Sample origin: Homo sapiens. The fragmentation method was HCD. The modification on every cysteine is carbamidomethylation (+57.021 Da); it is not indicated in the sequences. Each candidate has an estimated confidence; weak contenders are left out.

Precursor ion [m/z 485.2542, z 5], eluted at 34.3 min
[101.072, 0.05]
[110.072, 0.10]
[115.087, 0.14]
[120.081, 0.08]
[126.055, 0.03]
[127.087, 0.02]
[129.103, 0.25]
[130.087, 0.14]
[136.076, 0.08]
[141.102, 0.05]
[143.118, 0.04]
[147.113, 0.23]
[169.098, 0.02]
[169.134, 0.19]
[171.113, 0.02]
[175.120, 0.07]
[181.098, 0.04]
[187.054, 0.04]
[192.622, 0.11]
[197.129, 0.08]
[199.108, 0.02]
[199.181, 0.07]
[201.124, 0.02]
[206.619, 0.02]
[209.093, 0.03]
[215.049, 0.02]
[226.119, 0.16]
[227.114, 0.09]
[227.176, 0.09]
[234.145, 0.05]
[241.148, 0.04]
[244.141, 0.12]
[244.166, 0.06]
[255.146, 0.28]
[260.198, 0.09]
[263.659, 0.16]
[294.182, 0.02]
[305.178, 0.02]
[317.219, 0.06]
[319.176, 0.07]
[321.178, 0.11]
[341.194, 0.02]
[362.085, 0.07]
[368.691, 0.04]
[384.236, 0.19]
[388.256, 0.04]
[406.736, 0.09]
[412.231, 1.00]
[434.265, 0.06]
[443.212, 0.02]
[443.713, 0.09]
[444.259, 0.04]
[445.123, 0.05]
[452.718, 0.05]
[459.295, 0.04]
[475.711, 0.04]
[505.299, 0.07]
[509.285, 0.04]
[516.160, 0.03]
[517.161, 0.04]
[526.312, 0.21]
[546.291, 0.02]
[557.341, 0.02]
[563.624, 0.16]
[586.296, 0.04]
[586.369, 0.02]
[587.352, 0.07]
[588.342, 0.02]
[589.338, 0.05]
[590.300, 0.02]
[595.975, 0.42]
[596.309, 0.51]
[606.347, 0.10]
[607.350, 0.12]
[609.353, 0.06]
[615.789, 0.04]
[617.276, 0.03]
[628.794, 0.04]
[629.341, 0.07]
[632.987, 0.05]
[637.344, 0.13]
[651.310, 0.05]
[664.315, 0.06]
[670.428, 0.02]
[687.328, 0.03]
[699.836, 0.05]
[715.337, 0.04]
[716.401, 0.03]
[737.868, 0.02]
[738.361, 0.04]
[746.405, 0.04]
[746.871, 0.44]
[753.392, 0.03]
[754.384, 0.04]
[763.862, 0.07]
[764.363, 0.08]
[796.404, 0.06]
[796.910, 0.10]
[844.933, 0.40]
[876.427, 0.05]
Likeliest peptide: SRPAPQPPVPRPEHCEGAAAGLK (confident, 99%)
Modified residues: only the fixed ones; Calculated mass: 2421.2335 Da; Mass error: +0.4 ppm; Protein's organism: Homo sapiens; Precursor neutral mass: 2421.235 Da; Residues whose order the peaks leave open: S1-R2, P10-H14, G17-A18
Assigned peaks:
101.072	Imm-Q
110.072	Imm-H
129.103	y1-H2O
130.087	y1-NH3
141.102	internal PA-CO
143.118	internal GL-CO
147.113	y1
169.098	internal PA
169.134	internal PV-CO
171.113	internal GL
197.129	internal PV
206.619	b4^2
226.119	internal PQ
227.114	b2-NH3
244.141	b2
255.146	b5^2
260.198	y2
294.182	y7^2
317.219	y3
319.176	b6^2
341.194	b3
384.236	a4
388.256	y4
412.231	b4
459.295	y5
509.285	b5
563.624	y16^3
587.352	y7
595.975	y17^3
596.309	y17^3 isotope
609.353	a6
637.344	b6
716.401	y8
737.868	y14-H2O^2
738.361	y14-NH3^2
746.871	y14^2
796.404	y15^2
796.910	y15^2 isotope
844.933	y16^2
876.427	y9